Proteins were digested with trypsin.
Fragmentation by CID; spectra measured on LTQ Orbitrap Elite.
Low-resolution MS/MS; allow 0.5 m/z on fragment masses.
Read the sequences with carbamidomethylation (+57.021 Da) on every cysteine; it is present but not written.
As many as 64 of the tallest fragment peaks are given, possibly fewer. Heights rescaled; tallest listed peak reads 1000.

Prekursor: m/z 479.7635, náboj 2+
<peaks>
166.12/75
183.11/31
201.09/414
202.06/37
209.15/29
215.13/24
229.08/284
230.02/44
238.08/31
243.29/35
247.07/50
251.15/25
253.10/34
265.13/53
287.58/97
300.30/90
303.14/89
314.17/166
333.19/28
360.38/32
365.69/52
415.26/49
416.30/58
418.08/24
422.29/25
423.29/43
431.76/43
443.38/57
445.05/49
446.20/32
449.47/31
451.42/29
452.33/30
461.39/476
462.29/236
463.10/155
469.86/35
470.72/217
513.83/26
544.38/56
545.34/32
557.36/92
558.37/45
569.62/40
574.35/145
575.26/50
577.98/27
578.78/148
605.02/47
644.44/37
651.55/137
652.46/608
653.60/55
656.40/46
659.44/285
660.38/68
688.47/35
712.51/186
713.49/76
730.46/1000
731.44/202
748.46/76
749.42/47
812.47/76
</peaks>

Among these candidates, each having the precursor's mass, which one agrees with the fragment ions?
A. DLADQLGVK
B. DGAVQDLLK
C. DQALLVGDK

The peptide is DLADQLGVK (A). The matched b and y ions number 14 for A, 2 for B and 5 for C.

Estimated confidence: very strong, 99%
Assignments:
y3	303.14
y4	416.30
y5	544.38
y6	659.44
y7	730.46
b2	229.08
b3	300.30
b4	415.26
b6	656.40
b8	812.47
y7-H2O	712.51
a2	201.09
prec-H2O 2+	470.72
y6 13C	660.38
y7 13C	731.44